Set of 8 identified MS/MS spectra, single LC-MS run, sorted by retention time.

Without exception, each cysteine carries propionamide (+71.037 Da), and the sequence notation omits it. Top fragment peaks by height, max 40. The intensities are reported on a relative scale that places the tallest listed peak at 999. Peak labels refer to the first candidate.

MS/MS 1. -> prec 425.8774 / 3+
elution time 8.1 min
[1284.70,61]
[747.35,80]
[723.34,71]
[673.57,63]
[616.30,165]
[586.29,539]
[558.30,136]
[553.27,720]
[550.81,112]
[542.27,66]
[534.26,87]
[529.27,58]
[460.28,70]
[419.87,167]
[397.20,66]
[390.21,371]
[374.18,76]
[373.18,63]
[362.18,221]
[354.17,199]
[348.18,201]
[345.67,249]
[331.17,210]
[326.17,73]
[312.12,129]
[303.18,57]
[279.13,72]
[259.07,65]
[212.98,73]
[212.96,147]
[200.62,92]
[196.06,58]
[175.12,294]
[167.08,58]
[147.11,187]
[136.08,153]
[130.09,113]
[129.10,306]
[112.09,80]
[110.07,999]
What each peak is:
- y1, 175.12
- y2, 303.18
- y3, 390.21
- y4, 553.27
- y5++, 345.67
- y6, 747.35
- y6++, 374.18
- b3, 331.17
- b5, 529.27
- b6, 586.29
- b7++, 362.18
- y3-NH3, 373.18
- a6, 558.30
- precursor-H2O+++, 419.87
- immonium H, 110.07
- immonium R-NH3, 112.09
- immonium Y, 136.08
Proposed sequence: RSSPTGHYSQR - 99%
Monoisotopic mass: 1274.6116 Da; Precursor error: -1.0 ppm; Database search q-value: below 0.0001; Organism: Bos taurus

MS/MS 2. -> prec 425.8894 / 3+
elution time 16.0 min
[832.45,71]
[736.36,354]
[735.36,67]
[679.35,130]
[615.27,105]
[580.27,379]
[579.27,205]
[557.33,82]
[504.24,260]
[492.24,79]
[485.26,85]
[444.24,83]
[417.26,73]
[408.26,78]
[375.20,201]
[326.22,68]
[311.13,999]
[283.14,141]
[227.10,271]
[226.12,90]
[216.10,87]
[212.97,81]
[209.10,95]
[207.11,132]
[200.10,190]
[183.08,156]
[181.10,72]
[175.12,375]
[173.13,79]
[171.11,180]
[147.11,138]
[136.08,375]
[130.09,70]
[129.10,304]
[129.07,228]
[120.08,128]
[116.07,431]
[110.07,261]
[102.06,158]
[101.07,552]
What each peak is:
- y1, 175.12
- y3, 375.20
- y4, 504.24
- b4, 444.24
- b5, 557.33
- y5-NH3, 615.27
- immonium Q, 101.07
- immonium E, 102.06
Proposed sequence: KVESLSQEAER - 90%
Monoisotopic mass: 1274.6466 Da; Precursor error: -0.2 ppm; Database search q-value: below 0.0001; Organism: Bos taurus

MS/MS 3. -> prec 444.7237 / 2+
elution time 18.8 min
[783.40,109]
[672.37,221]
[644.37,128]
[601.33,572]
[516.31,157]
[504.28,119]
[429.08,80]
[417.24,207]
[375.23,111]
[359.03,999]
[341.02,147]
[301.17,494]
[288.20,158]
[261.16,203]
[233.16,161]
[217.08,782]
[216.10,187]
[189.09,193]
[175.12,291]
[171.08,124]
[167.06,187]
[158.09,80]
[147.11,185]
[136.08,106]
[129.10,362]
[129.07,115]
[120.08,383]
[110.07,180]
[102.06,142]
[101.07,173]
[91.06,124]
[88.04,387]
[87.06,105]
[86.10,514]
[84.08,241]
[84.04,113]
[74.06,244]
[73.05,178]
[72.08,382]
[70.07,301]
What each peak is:
- y1, 175.12
- y2, 288.20
- y3, 375.23
- y4, 504.28
- y5, 601.33
- y5++, 301.17
- y6, 672.37
- b2, 217.08
- y1-NH3, 158.09
- a1, 74.06
- a2, 189.09
- immonium P, 70.07
- immonium E-H2O, 84.04
- immonium L/I, 86.10
- immonium D, 88.04
- immonium E, 102.06
Proposed sequence: TDAPESIR - 99%
Monoisotopic mass: 887.4349 Da; Precursor error: -2.3 ppm; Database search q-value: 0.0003; Organism: Bos taurus

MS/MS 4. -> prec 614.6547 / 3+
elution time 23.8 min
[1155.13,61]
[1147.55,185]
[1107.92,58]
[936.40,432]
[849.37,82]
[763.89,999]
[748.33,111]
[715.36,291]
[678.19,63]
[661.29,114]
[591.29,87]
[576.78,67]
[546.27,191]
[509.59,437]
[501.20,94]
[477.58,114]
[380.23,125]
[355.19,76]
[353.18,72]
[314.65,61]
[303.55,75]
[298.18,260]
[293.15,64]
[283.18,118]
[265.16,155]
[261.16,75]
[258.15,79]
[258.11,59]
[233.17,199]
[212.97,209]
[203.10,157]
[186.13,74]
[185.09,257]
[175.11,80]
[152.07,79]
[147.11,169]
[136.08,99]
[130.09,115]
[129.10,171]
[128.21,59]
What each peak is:
- y1, 147.11
- y5, 591.29
- y10, 1147.55
- y13++, 715.36
- y14++, 763.89
- y14+++, 509.59
- b2, 203.10
- y1-H2O, 129.10
- y1-NH3, 130.09
- y2-H2O, 258.15
- b2-H2O, 185.09
- b3-H2O, 298.18
- a2, 175.11
- int. GK, 186.13
- int. PGK, 283.18
- int. PPGK, 380.23
Proposed sequence: TTIPPGKPTTQESEVEK - 90%
Monoisotopic mass: 1840.9418 Da; Precursor error: +0.2 ppm; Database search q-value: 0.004

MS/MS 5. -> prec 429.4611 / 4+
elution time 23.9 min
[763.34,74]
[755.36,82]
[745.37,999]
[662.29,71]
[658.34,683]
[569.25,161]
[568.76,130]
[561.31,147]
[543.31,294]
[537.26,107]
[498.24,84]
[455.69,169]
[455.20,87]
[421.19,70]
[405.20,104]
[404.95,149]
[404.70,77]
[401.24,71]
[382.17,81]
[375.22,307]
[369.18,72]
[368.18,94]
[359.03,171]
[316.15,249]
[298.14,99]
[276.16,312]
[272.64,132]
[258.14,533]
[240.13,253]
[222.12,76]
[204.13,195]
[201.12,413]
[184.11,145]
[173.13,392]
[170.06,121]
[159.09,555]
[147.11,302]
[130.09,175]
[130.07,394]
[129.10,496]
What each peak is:
- y1, 147.11
- y2, 276.16
- y3, 375.22
- y4, 561.31
- y1-H2O, 129.10
- y1-NH3, 130.09
- y2-H2O, 258.14
- y2-NH3++, 130.07
- y4-NH3++, 272.64
- b2-NH3, 240.13
- b3-NH3, 369.18
- b6-NH3, 763.34
- b6-NH3++, 382.17
- b7-H2O++, 455.20
- b7-NH3++, 455.69
- b9-H2O++, 568.76
- b9-NH3++, 569.25
- b10-NH3++, 662.29
- immonium W, 159.09
Proposed sequence: QKEQEHM[Oxidation]INWVEK - 90%
Monoisotopic mass: 1713.8145 Da; Precursor error: +0.5 ppm; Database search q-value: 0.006; Organism: Bos taurus
Looks chimeric with: LSDIPEGK, 2+, precursor 429.73. Ions: b2 201.12, y2 204.13, b3 316.15, y5 543.31, y6 658.34, y7 745.37

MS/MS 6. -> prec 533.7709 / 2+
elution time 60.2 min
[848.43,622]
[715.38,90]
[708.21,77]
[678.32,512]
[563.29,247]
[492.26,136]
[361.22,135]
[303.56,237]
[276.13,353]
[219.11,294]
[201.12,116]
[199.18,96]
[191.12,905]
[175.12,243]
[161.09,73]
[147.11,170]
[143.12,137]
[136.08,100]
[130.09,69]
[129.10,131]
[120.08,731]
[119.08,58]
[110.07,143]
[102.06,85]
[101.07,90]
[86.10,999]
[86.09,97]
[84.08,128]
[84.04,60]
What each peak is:
- y1, 175.12
- y3, 361.22
- y4, 492.26
- y5, 563.29
- y6, 678.32
- y8, 848.43
- b2, 219.11
- b3, 276.13
- a2, 191.12
- immonium L/I, 86.10
- immonium F, 120.08
Proposed sequence: AFGLDAMVSR - 99%
Monoisotopic mass: 1065.5277 Da; Precursor error: -0.4 ppm; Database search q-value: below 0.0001; Organism: Bos taurus

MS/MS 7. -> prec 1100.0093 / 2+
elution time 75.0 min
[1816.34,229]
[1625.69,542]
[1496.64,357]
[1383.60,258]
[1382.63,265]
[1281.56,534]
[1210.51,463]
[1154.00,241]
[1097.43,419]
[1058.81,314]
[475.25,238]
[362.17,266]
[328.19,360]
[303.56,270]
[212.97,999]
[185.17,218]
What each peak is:
- y9, 1097.43
- y10, 1210.51
- y11, 1281.56
- y12, 1382.63
- y13, 1496.64
- y14, 1625.69
- b3, 328.19
- b4, 475.25
- a2, 185.17
- int. DFV, 362.17
Proposed sequence: VIDFVENTALDDAEEESFR - 90%
Monoisotopic mass: 2198.0015 Da; Precursor error: +1.1 ppm; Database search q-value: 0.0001; Organism: Bos taurus

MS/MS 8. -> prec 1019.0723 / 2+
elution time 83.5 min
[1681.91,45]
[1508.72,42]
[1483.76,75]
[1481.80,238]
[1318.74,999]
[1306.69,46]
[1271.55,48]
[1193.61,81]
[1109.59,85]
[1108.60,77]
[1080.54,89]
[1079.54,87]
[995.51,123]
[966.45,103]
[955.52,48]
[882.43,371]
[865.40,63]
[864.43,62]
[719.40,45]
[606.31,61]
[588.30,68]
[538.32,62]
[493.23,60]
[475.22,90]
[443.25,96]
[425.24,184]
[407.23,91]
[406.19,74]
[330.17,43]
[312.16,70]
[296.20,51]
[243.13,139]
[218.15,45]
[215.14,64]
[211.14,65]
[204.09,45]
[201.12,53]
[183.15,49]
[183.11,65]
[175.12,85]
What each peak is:
- y1, 175.12
- y8, 882.43
- y9, 995.51
- y10, 1108.60
- y12, 1318.74
- y13, 1481.80
- y15, 1681.91
- b2, 243.13
- b4, 443.25
- b6, 719.40
- y8-NH3, 865.40
- b4-H2O, 425.24
- b5-H2O, 538.32
- a2, 215.14
- int. IS-H2O, 183.11
- int. PL-CO, 183.15
- int. IS, 201.12
- int. PL, 211.14
Proposed sequence: ELISLYPLLLPTSSSFTR - 90%
Monoisotopic mass: 2036.1194 Da; Precursor error: +5.2 ppm; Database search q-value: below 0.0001; Organism: Bos taurus

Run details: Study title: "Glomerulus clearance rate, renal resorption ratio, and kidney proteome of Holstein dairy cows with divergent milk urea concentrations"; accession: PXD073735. The biological material was derived from Bos taurus. Conditions of this sample: strain: German Holstein; material: kidney cortex and medulla; medium: total mixed ration, 15% crude protein. Proteolytic enzyme: trypsin. Instrument used: Q Exactive HF.